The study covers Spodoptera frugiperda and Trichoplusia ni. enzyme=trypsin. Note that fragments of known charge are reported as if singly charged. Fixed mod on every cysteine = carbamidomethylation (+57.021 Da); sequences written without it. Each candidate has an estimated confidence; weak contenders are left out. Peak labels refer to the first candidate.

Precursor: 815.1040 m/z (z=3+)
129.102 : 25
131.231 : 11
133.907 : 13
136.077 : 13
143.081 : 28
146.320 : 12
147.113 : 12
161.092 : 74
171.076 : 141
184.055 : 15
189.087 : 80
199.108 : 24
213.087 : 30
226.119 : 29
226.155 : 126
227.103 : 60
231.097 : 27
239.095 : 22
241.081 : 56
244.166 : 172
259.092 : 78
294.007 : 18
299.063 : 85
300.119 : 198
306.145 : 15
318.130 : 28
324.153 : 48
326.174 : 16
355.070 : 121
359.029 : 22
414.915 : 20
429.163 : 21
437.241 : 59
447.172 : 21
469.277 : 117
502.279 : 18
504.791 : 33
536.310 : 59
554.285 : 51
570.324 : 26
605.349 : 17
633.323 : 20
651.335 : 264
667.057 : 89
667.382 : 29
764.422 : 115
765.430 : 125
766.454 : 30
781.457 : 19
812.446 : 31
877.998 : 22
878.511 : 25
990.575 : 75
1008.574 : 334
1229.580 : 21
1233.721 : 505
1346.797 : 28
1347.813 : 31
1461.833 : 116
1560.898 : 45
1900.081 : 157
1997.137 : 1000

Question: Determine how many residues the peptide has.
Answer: The peptide is 22 residues long.

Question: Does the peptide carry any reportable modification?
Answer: No, none.

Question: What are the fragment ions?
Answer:
* 129.102 = y1-H2O
* 147.113 = y1
* 161.092 = a2
* 171.076 = b2-H2O
* 189.087 = b2
* 199.108 = int(TP)
* 213.087 = int(TE-H2O)
* 226.119 = int(PQ)
* 226.155 = y2-H2O
* 227.103 = int(EP)
* 231.097 = int(TE)
* 241.081 = int(EE-H2O)
* 244.166 = y2
* 259.092 = int(EE)
* 300.119 = b3-H2O
* 306.145 = int(EPP-H2O)
* 318.130 = b3
* 324.153 = int(EPP)
* 326.174 = int(DIP)
* 429.163 = b4-H2O
* 437.241 = int(PPEI)
* 447.172 = b4
* 469.277 = y4
* 504.791 = y9^2+
* 536.310 = int(PPEIV)
* 554.285 = int(PEIVD)
* 570.324 = y5
* 651.335 = int(PPEIVD)
* 812.446 = y7
* 1008.574 = y9
* 1233.721 = y11
* 1346.797 = y12
* 1461.833 = y13
* 1560.898 = y14
* 1900.081 = y17
* 1997.137 = y18

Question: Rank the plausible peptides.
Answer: STEEPPEIVDIPKPVELTPQPK, 0.99

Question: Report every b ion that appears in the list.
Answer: b2, b3 and b4.